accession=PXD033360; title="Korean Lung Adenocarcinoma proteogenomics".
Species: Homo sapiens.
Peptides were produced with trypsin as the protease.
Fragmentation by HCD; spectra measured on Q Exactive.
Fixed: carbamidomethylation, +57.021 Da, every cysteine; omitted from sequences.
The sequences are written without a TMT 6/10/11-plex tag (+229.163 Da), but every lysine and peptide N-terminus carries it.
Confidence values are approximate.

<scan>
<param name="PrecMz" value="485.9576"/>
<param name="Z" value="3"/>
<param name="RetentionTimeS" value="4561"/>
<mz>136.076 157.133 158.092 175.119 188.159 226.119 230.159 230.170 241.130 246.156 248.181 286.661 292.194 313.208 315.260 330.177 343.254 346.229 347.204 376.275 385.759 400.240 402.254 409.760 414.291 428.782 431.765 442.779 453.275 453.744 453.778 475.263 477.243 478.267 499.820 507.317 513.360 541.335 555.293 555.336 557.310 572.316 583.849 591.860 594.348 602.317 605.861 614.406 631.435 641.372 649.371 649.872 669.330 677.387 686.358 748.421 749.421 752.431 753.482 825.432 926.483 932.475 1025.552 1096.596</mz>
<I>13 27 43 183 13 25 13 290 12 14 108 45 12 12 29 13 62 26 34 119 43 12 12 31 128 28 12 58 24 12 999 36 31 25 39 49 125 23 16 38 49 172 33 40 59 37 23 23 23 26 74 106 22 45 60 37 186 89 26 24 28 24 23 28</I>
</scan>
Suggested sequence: IAVTRNPQTAR (almost certain)
PTMs: only the fixed ones
Error: -0.7 ppm
Intensity explained: 41%
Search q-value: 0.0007
Protein's organism: Homo sapiens
Peptide ends: one end was not made by the enzyme
Order taken from the database: none
Fragment matches:
158.092,y1-NH3
175.119,y1
230.170,intact tag
246.156,y2
286.661,y5++
315.260,a1
330.177,y3-NH3
343.254,b1
347.204,y3
385.759,b5++
414.291,b2
442.779,b6++
475.263,y4
513.360,b3
555.293,y5-NH3
555.336,b8++
557.310,y10++
572.316,y5
605.861,b9++
614.406,b4
641.372,b10++
669.330,y6-NH3
686.358,y6
753.482,b5-NH3
825.432,y7-NH3
926.483,y8-NH3
1025.552,y9-NH3
1096.596,y10-NH3